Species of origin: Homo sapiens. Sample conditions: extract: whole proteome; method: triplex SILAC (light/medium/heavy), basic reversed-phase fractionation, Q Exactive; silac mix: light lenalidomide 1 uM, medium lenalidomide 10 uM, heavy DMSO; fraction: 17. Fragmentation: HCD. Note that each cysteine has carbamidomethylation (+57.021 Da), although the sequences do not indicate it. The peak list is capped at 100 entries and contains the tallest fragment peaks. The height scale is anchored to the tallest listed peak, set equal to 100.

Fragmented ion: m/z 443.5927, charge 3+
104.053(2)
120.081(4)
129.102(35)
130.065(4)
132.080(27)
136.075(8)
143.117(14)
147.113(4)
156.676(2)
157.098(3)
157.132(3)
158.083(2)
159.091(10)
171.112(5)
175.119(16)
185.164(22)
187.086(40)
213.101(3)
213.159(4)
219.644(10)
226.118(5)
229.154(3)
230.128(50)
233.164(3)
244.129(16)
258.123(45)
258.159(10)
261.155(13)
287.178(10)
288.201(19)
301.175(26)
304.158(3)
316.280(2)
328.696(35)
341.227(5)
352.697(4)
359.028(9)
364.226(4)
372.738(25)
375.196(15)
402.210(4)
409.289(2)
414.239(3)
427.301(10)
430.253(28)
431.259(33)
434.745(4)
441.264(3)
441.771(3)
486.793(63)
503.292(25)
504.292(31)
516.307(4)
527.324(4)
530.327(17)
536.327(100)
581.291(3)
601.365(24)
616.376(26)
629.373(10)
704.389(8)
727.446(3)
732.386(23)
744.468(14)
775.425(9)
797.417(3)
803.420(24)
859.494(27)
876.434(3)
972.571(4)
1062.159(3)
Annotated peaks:
175.119  y(1) +R
304.158  y(2) +E
375.196  y(3) +A
503.292  y(4) +K
616.376  y(5) +L
744.468  y(6) +K
372.738  y(6)^2
859.494  y(7) +D
430.253  y(7)^2
972.571  y(8) +L
486.793  y(8)^2
536.327  y(9)^2 +V
629.373  y(10)^2 +W
258.123  b(2) +AW
727.446  y(6)-17
364.226  y(6)-17^2
527.324  y(9)-18^2
230.128  a(2)
185.164  VL-28 internal
213.159  VL internal
244.129  DK internal
159.091  Imm-W
Sequence: AWVLDKLKAER
Assignment confidence: firm, 99%
Alternative assignments: none found
Modifications: none | Molecular formula: C61H101N17O16 | Error: -3.7 ppm | Bonds covered: 10 of 10 | Precursor neutral mass: 1327.756 Da | Order not fixed by the main ion series: none